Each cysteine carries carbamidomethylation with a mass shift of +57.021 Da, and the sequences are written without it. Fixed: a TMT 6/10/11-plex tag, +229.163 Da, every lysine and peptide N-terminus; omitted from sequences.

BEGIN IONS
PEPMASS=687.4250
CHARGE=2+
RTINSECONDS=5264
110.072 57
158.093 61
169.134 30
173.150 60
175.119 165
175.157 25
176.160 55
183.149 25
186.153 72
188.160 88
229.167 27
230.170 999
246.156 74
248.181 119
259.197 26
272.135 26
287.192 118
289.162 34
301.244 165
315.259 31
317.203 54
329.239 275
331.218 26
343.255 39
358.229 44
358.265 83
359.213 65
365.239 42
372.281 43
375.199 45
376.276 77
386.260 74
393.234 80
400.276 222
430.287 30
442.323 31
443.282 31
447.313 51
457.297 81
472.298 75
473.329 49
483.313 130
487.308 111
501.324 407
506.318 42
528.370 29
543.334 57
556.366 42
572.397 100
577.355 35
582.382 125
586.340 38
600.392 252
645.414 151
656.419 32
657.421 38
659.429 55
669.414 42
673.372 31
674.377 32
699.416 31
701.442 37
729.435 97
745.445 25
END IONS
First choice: GVTLEPTKA
Certainty: 0.98
Close rivals: none found
PTMs: only the fixed ones | Chemical formula: C56[13C]8H110N12[15N]2O18 | Calculated monoisotopic mass: 1372.8332 Da | Precursor error: +1.7 ppm | Bonds covered: 6 of 8 | Protein match: protein-synthesizing GTPase (EMIHUDRAFT_62317, R1CT92) | Protein positions: 458-466 | Species: Emiliania huxleyi | Measured neutral mass: 1372.835 Da
Fragment matches: cleaved tag = 230.170, a1 = 259.197, b1 = 287.192, a2 = 358.265, b2 = 386.260, y2-NH3 = 430.287, y2 = 447.313, b3 = 487.308, a4 = 572.397, b4-H2O = 582.382, b4 = 600.392, y4 = 645.414, a5 = 701.442, b5 = 729.435

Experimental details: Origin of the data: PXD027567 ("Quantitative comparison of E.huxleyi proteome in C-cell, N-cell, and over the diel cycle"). Source species: Emiliania huxleyi. Cleavage enzyme: trypsin. Acquisition details: instrument Q Exactive HF, fragmentation HCD.